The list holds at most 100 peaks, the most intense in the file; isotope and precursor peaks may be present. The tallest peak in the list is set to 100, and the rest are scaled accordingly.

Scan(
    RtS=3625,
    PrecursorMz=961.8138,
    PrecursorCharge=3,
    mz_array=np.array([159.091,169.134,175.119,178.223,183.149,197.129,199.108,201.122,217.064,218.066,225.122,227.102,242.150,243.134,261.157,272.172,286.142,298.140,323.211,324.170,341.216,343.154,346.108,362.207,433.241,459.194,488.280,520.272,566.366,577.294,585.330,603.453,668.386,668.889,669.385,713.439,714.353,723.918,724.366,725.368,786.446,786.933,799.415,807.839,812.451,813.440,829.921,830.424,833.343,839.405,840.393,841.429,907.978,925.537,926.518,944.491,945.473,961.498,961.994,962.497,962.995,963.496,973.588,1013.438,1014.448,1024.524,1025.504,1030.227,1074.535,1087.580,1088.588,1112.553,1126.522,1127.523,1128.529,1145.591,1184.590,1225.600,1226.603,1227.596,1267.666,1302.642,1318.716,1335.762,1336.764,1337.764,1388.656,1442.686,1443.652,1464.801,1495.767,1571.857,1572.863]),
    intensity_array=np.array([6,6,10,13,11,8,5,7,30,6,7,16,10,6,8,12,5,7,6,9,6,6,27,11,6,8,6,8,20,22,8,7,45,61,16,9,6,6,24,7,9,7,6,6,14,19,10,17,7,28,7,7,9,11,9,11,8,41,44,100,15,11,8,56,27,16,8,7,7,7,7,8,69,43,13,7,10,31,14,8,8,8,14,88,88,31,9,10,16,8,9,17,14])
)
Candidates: {"DLKVENILLNDGGNYVLC[Propionamide]DFGSATNK": "90%"}
PTMs: propionamide on C18
Molecular formula: C125H199N33O43S
Calculated monoisotopic mass: 2882.4120 Da
Explained intensity: 30%
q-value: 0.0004
Source protein: BMP-2-inducible protein kinase (BMP2K, Q9NSY1)
Residues: 180-205
Species: Homo sapiens
Neutral mass: 2882.420 Da
Residues whose order the peaks leave open: D1-E5, N6-I7, L9-D11, G12-N14, N25-K26
Fragment annotation: 261.157 y2, 362.207 y3, 433.241 y4, 520.272 y5, 577.294 y6, 724.366 y7, 839.405 y8, 1013.438 y9, 1126.522 y10, 1225.600 y11, 1388.656 y12, 585.330 b5, 812.451 b7, 925.537 b8, 1267.666 b11, 1495.767 b14, 829.921 b15^2, 201.122 a2, 341.216 int(NIL), 725.368 y7 M+1, 830.424 b15^2 M+1, 1014.448 y9 M+1, 1127.523 y10 M+1, 1128.529 y10 M+2, 1226.603 y11 M+1, 1227.596 y11 M+2

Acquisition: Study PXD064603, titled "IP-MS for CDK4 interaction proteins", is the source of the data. Species sampled: Homo sapiens. Peptides were generated by digestion with trypsin. The measurements used Orbitrap Fusion Lumos as the mass spectrometer and HCD for fragmentation.